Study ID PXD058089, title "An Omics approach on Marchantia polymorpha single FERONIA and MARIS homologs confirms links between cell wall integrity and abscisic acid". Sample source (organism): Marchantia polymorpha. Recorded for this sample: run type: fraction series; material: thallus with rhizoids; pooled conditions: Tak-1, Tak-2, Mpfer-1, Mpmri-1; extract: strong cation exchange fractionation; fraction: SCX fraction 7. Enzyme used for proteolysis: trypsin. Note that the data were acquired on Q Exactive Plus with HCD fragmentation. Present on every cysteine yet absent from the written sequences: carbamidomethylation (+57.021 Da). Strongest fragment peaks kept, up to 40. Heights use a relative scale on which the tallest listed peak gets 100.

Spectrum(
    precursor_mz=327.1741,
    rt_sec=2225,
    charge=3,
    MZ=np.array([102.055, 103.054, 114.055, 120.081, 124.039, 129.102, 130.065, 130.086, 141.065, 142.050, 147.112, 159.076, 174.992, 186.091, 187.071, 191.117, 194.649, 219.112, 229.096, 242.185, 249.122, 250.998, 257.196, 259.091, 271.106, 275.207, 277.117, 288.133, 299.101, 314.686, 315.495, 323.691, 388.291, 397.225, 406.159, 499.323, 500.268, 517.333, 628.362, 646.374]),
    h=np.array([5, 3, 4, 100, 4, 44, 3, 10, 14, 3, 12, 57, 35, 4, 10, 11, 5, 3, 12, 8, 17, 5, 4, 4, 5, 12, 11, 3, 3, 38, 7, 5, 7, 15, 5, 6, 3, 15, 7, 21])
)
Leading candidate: DAFEELKK
How sure: very strong, 99%
Modified residues: none
Formula: C44H70N10O15
Mass error: -1.8 ppm
Bond coverage: 6 of 7
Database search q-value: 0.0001
Order not fixed by the main ion series: D1-A2
Peak identities: y1 at 147.11, y2 at 275.21, y3 at 388.29, y3 2+ at 194.65, y4 at 517.33, y5 at 646.37, y5 2+ at 323.69, y6 2+ at 397.23, b2 at 187.07, y1-H2O at 129.10, y1-NH3 at 130.09, y2-H2O at 257.20, y4-H2O at 499.32, y5-H2O at 628.36, y5-H2O 2+ at 314.69, a2 at 159.08, internal AF-CO at 191.12, internal AF at 219.11, internal LK at 242.19, internal FE-CO at 249.12, internal EE at 259.09, internal FE at 277.12, internal FEE at 406.16, internal EELK at 500.27, imm. E at 102.06, imm. F at 120.08